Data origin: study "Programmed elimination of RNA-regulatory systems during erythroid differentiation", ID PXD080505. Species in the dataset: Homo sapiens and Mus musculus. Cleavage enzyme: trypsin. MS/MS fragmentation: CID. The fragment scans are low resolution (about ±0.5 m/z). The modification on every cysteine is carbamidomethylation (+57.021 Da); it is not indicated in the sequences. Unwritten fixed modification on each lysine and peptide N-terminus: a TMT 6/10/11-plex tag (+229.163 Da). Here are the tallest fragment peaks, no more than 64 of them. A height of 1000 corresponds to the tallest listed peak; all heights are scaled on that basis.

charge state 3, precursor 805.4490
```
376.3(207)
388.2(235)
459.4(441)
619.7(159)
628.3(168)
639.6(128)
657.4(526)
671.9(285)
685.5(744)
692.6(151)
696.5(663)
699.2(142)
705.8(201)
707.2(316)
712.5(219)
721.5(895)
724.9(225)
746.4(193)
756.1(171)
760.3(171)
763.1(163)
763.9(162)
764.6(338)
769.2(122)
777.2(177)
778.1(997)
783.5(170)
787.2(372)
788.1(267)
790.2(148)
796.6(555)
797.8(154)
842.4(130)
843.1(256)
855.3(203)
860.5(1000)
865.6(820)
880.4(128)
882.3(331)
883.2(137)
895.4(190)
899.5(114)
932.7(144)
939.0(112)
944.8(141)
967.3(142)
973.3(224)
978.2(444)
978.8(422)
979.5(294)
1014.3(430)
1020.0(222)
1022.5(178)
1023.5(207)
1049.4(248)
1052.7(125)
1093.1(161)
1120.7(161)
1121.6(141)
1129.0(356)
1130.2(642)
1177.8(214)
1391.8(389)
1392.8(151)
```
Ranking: unassigned